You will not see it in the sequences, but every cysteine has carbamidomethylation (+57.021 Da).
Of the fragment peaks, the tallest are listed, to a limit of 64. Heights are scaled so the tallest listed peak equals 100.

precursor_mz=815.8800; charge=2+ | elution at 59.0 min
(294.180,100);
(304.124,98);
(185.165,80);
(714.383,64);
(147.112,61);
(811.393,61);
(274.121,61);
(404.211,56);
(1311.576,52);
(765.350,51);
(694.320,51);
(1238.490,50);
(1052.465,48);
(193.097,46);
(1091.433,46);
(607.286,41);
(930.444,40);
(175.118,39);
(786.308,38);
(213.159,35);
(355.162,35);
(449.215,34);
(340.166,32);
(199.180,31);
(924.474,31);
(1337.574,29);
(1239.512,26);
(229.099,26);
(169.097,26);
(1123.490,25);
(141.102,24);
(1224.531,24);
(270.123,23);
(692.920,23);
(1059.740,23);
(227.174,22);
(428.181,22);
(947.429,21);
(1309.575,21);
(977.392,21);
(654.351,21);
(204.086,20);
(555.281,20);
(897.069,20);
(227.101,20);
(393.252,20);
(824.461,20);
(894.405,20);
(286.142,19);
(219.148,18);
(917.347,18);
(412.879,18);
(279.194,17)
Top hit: (ac)-GNRAEEDYNFVFK (prob. 0.90)
Theoretical neutral mass: 1629.7423 Da
Precursor error: +1.9 ppm
Intensity explained: 20%
Cleavages seen: 5 of 12
Measured neutral mass: 1629.745 Da
Ions assigned:
(294.180,100) "y2";
(304.124,98) "?";
(185.165,80) "?";
(714.383,64) "?";
(147.112,61) "y1";
(811.393,61) "?";
(274.121,61) "?";
(404.211,56) "?";
(1311.576,52) "?";
(765.350,51) "?";
(694.320,51) "?";
(1238.490,50) "b10";
(1052.465,48) "?";
(193.097,46) "?";
(1091.433,46) "b9";
(607.286,41) "?";
(930.444,40) "?";
(175.118,39) "?";
(786.308,38) "?";
(213.159,35) "?";
(355.162,35) "?";
(449.215,34) "?";
(340.166,32) "?";
(199.180,31) "?";
(924.474,31) "?";
(1337.574,29) "b11";
(1239.512,26) "?";
(229.099,26) "?";
(169.097,26) "?";
(1123.490,25) "?";
(141.102,24) "?";
(1224.531,24) "?";
(270.123,23) "?";
(692.920,23) "?";
(1059.740,23) "?";
(227.174,22) "?";
(428.181,22) "?";
(947.429,21) "?";
(1309.575,21) "a11";
(977.392,21) "b8";
(654.351,21) "y5";
(204.086,20) "?";
(555.281,20) "?";
(897.069,20) "?";
(227.101,20) "?";
(393.252,20) "y3";
(824.461,20) "?";
(894.405,20) "?";
(286.142,19) "?";
(219.148,18) "?";
(917.347,18) "?";
(412.879,18) "?";
(279.194,17) "?"

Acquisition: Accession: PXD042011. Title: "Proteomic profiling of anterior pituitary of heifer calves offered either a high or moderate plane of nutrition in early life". Sample species: Bos taurus. Experimental condition: material: anterior pituitary; time: 21 weeks of age. Digestion protease: trypsin. Fragment spectra were generated by HCD and measured on Q Exactive HF.